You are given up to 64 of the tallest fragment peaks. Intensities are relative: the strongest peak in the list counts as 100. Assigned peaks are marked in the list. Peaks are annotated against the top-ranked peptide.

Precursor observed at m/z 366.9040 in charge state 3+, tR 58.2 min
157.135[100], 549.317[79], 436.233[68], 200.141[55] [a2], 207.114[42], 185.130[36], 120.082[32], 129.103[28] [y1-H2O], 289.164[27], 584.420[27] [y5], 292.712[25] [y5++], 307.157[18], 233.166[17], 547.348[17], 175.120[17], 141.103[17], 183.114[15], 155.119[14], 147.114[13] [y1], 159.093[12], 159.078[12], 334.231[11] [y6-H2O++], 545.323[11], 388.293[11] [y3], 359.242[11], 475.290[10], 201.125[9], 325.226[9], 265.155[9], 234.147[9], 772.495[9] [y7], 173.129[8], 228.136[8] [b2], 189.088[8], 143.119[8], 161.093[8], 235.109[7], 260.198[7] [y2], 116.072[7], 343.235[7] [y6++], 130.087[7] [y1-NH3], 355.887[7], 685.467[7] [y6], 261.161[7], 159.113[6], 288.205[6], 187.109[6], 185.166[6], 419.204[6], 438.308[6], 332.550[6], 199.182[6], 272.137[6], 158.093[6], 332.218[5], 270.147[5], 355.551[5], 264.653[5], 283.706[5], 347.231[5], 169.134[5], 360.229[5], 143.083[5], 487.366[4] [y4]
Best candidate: NIVSTPVKIK
Chance of being right: 99%
Modifications: none | Formula: C50H91N13O14 | Precursor error: +8.5 ppm | Protein: Hydroxymethylglutaryl-CoA lyase, mitochondrial (HMGCL, P35914) | Residues: 49-58 | Species: Homo sapiens | Precursor neutral mass: 1097.690 Da

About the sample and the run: The sample derives from Homo sapiens. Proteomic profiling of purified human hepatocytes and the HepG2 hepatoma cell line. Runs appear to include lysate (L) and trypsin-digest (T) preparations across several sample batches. Sample conditions: method: Q Exactive, LC-MS/MS. For digestion, trypsin was used. Fragmentation technique: HCD.